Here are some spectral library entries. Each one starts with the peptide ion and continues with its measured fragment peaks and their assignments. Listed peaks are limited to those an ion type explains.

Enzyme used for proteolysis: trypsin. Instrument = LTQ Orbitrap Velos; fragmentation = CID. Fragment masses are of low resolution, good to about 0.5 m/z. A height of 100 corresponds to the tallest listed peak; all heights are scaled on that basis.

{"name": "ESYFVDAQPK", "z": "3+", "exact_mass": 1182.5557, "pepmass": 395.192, "mz_array": [120.1, 147.1, 199.1, 227.2, 244.2, 279.6, 304.7, 313.6, 362.1, 402.7, 443.2, 484.3, 509.2, 527.2, 528.3, 558.3, 559.3, 626.3], "intensity_array": [3, 4, 9, 6, 4, 28, 19, 16, 10, 3, 19, 3, 20, 52, 3, 100, 4, 7], "assignment": ["imm(F)", "y1", "b2-18", "y2-17", "y2", "y5^2", "b5-18^2", "b5^2", "b3-18 or b6-18^2", "y7^2", "y4", "y8^2", "b4-18", "b4", "b4 iso1", "y5", "y5 iso1", "b5"]}
Conf.: almost certain, 99%

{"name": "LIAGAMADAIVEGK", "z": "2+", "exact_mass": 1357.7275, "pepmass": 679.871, "mz_array": [199.1, 227.2, 315.1, 333.2, 398.3, 426.2, 432.3, 529.4, 545.4, 557.4, 566.9, 616.4, 623.4, 628.3, 670.7, 731.4, 732.4, 743.4, 802.5, 803.5, 814.4, 927.4, 933.5, 934.5, 1004.5, 1026.6, 1027.5, 1061.5, 1062.5, 1115.5, 1132.5, 1133.5], "intensity_array": [8, 13, 8, 7, 10, 11, 22, 7, 8, 19, 44, 13, 7, 17, 25, 40, 8, 5, 65, 12, 7, 18, 66, 13, 17, 11, 5, 41, 9, 6, 100, 24], "assignment": ["a2", "b2", "y3-18", "y3", "a5", "b5", "y4", "a6", "y5", "b6", "y12^2", "y6", "y13^2", "b7", "prec-18^2", "y7", "y7 iso1", "b8", "y8", "y8 iso1", "b9", "b10", "y9", "y9 iso1", "y10", "b11", "b11 iso1", "y11", "y11 iso1", "y12-17", "y12", "y12 iso1"]}
Conf.: almost certain, 99%

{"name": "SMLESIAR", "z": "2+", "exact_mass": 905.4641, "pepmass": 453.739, "mz_array": [191.0, 219.0, 246.2, 332.2, 344.7, 359.3, 410.3, 444.6, 446.3, 461.2, 530.2, 548.2, 575.4, 576.4, 643.3, 661.4, 670.4, 688.4, 689.4], "intensity_array": [15, 23, 4, 12, 14, 4, 4, 16, 24, 2, 2, 3, 42, 1, 2, 2, 2, 100, 4], "assignment": ["a2", "b2", "y2", "b3", "y6^2", "y3", "y7^2", "prec-18^2", "y4", "b4", "b5-18", "b5", "y5", "y5 iso1", "b6-18", "b6", "y6-18", "y6", "y6 iso1"]}
Conf.: almost certain, 99%

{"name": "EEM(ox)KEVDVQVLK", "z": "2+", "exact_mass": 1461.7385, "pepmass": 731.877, "mz_array": [260.1, 359.2, 388.1, 470.3, 487.3, 516.3, 529.4, 586.4, 587.4, 602.9, 645.2, 663.3, 667.4, 701.3, 702.3, 722.9, 744.2, 762.3, 800.4, 801.4, 859.3, 877.3, 878.3, 929.5, 930.5, 958.4, 1057.6, 1058.5, 1086.5, 1185.5, 1203.5, 1298.5], "intensity_array": [5, 4, 9, 3, 8, 3, 5, 33, 10, 36, 8, 3, 7, 20, 6, 100, 7, 4, 21, 9, 17, 15, 4, 27, 12, 4, 11, 6, 4, 7, 5, 5], "assignment": ["y2", "y3", "b3-18", "y4-17", "y4", "b4-18", "y9^2", "y5", "y5 iso1", "y10^2", "b5-18", "b5", "y11^2", "y6", "y6 iso1", "prec-18^2", "b6-18", "b6", "y7", "y7 iso1", "b7-18", "b7", "b7 iso1", "y8", "y8 iso1", "b8-18", "y9", "y9 iso1", "b9-18", "b10-18", "b10", "b11-18"]}
Conf.: almost certain, 99%